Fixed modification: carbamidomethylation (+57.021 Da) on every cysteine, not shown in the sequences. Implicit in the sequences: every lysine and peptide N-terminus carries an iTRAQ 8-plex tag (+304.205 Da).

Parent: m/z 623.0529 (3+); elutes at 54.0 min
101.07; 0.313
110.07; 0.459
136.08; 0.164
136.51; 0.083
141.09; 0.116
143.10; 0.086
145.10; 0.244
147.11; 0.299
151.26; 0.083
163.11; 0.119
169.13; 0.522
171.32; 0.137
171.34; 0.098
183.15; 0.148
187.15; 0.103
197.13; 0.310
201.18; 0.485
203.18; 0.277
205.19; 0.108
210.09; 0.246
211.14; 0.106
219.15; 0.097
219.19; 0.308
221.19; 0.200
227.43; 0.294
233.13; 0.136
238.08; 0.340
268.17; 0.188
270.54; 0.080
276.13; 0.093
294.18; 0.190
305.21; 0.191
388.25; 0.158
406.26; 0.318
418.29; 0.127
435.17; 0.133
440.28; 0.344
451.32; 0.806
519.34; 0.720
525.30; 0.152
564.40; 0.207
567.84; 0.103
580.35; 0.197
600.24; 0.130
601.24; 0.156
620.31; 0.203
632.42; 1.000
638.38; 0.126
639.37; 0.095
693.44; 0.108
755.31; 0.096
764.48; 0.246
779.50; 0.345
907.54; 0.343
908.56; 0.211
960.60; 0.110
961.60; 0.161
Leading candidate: TLLFQPVAELK
Probability: 99%
Chemical formula: C74[13C]14H147N19[15N]2O22; Theoretical neutral mass: 1866.1440 Da; Bonds covered: 9 of 10; Residues the ladder does not order: P6-V7
Marked peaks: y1 451.32 | y2 564.40 | y3 693.44 | y4 764.48 | y6 960.60 | b1 406.26 | b2 519.34 | b3 632.42 | b4 779.50 | b5 907.54 | PVA internal 268.17 | immonium Q 101.07

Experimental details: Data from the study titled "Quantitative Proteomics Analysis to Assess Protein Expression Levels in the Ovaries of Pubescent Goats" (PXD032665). The sample analysed here came from Capra hircus. Sample conditions: strain: Anhui white goat; material: ovary; itraq mix: prepubertal and pubertal ovaries. Enzymatic digestion was performed using trypsin. Measurements were performed with Q Exactive HF as the instrument.